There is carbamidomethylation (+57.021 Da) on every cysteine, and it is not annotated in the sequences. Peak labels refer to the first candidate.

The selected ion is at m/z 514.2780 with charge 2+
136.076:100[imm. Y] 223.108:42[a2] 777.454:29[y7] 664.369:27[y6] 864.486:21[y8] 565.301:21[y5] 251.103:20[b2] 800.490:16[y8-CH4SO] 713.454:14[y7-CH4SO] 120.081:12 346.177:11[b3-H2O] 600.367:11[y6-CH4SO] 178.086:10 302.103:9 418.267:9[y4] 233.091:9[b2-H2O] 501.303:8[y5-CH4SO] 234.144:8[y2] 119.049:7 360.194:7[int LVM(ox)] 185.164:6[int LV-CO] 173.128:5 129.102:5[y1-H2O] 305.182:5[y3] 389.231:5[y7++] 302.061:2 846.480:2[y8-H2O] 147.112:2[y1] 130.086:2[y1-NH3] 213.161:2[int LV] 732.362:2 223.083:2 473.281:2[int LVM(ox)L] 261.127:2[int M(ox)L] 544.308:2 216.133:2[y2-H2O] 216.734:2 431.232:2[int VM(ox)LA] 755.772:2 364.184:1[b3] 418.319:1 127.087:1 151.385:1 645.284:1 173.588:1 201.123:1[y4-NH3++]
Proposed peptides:
- YSLVM(ox)LASK - 99%
Modified residues: oxidation on M5; Calculated monoisotopic mass: 1026.5420 Da; Intensity explained: 86%; Taxon: Liquorilactobacillus hordei; Neutral mass: 1026.541 Da

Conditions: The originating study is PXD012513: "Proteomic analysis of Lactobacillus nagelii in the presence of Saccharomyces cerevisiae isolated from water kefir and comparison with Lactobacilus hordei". Conditions of this sample: organism: Liquorilactobacillus hordei; strain: TMW 1.1822; material: whole culture cells; treatment: none (single culture); time: 10 hour; medium: water kefir medium. The proteins had been digested by trypsin. Run on Q Exactive HF, fragmented with HCD.